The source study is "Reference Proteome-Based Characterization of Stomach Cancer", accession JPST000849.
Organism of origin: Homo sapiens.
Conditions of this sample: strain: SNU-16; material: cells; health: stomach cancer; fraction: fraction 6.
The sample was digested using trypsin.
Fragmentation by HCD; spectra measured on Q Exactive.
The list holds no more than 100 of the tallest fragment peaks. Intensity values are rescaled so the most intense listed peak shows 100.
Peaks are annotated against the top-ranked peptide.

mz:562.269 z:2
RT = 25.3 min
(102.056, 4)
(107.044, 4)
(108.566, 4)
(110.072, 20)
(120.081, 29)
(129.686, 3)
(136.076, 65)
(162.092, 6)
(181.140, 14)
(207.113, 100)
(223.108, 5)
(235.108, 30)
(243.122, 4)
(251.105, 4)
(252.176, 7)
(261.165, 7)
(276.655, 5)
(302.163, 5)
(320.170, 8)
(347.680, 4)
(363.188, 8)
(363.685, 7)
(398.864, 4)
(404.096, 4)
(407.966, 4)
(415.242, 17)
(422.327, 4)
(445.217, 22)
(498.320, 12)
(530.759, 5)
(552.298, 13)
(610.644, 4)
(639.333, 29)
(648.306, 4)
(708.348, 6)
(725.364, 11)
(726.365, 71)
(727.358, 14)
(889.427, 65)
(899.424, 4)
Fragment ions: 181.140 -> y1 | 252.176 -> y2 | 415.242 -> y3 | 552.298 -> y4 | 276.655 -> y4^2+ | 639.333 -> y5 | 320.170 -> y5^2+ | 726.365 -> y6 | 363.685 -> y6^2+ | 889.427 -> y7 | 445.217 -> y7^2+ | 235.108 -> b2 | 708.348 -> y6-H2O | 207.113 -> a2 | 223.108 -> internal-YS-CO | 251.105 -> internal-YS | 110.072 -> imm H | 120.081 -> imm F | 136.076 -> imm Y
Candidate peptides:
- SFYSSHYAR(+6) - 99%
Mods: a heavy SILAC label on R9
Formula: C45[13C]6H68N14O15
Calculated mass: 1122.5190 Da
Explained intensity: 81%
Bond coverage: 7 of 8
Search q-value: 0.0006
Protein: Periphilin-1 (PPHLN1, Q8NEY8)
Residues: 110-118
Taxon: Homo sapiens
Measured neutral mass: 1122.523 Da